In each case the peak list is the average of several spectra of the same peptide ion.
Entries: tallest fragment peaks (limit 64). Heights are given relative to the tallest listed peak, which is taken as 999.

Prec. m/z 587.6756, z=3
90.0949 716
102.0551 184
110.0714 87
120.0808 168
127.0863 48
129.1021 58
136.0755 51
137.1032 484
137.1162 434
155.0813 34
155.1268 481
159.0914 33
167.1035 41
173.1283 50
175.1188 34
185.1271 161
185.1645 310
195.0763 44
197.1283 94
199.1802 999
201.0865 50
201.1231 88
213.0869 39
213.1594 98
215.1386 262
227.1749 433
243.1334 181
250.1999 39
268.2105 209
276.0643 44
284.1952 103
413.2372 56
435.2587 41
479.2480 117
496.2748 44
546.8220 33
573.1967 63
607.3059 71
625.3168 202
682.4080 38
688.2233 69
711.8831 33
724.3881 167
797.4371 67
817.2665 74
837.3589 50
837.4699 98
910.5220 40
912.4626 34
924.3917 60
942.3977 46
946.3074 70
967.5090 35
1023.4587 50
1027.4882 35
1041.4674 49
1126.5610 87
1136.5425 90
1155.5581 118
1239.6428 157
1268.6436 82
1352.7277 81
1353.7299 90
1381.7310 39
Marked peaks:
- 102.0551: immonium E
- 137.1162: y1-18
- 155.1268: y1
- 199.1802: a2
- 227.1749: b2
- 250.1999: y2-18
- 268.2105: y2
- 546.8220: y9(2+)
Likeliest peptide: ILLVDDDR[Label:13C(6)15N(4)]ELTSLLK[Label:13C(6)15N(2)]
Estimated confidence: strong
Modified residues: a heavy SILAC label on R8 and a heavy SILAC label on K15
Monoisotopic mass: 1760.0050 Da
Matched intensity: 33%
Bond coverage: 4 of 14
Protein match: Transcriptional regulatory protein CpxR (cpxR, P0AE88)
Protein positions: 4-18

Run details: The origin of the sample is Escherichia coli. Precursors were fragmented using HCD.